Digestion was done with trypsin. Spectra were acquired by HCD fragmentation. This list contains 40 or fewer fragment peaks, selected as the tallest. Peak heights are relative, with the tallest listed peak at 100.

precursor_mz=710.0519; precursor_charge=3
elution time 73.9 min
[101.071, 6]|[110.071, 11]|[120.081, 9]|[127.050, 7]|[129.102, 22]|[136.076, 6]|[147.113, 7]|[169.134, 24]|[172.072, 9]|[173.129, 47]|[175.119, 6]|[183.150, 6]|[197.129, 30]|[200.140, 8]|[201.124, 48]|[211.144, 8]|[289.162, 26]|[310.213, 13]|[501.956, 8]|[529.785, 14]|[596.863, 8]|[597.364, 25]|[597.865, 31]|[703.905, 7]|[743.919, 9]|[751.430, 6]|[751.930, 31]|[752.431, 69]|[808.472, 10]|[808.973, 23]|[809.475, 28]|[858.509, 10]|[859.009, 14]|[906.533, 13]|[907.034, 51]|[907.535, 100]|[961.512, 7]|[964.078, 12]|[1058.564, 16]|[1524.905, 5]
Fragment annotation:
101.071 → imm. Q
120.081 → imm. F
175.119 → y1
529.785 → y9^2
961.512 → y8
1058.564 → y9
Suggested sequence: NSGLASQVISLPPFQVDLSR [40%]; else NSGLASQVISIPPFQVDLSR [20%]